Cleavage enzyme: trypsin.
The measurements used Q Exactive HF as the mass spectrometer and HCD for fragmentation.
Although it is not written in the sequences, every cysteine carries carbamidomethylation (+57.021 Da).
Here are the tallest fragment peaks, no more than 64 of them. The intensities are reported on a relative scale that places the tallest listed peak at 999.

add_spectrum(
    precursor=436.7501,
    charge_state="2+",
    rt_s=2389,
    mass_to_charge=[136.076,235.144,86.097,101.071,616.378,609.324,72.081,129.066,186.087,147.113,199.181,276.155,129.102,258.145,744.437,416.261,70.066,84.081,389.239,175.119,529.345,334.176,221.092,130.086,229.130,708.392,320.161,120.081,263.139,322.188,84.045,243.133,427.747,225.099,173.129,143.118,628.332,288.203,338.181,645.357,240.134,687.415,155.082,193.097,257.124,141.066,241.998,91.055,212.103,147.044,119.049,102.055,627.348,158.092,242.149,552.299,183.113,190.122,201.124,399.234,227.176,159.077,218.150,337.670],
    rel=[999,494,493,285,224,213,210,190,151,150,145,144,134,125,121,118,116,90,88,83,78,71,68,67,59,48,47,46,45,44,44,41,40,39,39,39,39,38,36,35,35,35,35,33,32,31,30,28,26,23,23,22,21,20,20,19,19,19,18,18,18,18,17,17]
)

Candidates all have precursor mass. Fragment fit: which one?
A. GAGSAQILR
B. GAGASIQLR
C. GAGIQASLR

It's B: GAGASIQLR.

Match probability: 99%
What each peak is: 84.045: imm Q-NH3 | 86.097: imm L/I | 101.071: a2 | 129.066: b2 | 158.092: a3 | 175.119: y1 | 186.087: b3 | 229.130: a4 | 257.124: b4 | 288.203: y2 | 399.234: y3-NH3 | 416.261: y3 | 427.747: parent-H2O^2 | 529.345: y4 | 616.378: y5 | 687.415: y6 | 744.437: y7